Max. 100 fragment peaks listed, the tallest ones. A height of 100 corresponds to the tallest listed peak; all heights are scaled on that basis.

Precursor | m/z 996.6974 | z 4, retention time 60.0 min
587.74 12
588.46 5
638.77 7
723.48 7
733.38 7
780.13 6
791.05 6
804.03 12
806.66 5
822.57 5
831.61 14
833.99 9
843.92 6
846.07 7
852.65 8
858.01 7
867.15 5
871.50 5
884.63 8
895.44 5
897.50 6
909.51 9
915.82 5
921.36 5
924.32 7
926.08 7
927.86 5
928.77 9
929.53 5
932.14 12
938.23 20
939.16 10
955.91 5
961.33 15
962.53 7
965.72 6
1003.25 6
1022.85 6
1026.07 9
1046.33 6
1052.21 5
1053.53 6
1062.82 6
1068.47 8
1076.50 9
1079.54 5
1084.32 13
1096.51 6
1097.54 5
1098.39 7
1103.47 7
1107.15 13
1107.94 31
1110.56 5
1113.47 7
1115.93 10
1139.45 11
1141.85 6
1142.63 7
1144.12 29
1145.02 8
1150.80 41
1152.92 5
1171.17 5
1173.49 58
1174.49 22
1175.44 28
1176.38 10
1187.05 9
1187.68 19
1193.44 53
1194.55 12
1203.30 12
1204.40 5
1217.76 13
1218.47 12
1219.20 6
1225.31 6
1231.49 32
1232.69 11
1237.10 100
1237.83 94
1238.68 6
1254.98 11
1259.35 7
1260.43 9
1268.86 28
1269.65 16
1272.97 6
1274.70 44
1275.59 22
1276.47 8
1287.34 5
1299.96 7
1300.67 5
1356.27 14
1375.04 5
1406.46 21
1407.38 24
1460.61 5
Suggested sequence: YLMEEDEDAYKKQFSQYIKNSVTPDMMEEMYK [0.99]
Modifications: none
Elemental formula: C175H263N39O59S4
Precursor error: -1.4 ppm
Share of listed intensity explained: 21%
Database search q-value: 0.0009
Protein's organism: Homo sapiens
Observed mass: 3982.760 Da
Annotation: 1173.49 is y9, 1274.70 is y10, 1231.49 is a10, 1275.59 is y10 isotope, 1174.49 is y9 isotope, 1406.46 is b23^2+, 961.33 is y7, 1107.15 is y27^3+, 909.51 is y22^3+, 1076.50 is y8, 962.53 is y7 isotope, 1096.51 is b9, 1171.17 is y19^2+, 1460.61 is y12

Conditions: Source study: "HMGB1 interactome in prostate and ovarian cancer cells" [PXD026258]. The material is from Homo sapiens. Sample details: material: cancer cells. Digestion enzyme: trypsin. Instrument used: LTQ Orbitrap Velos. Fragmentation used: CID. Expect fragment mass errors of up to 0.5 m/z.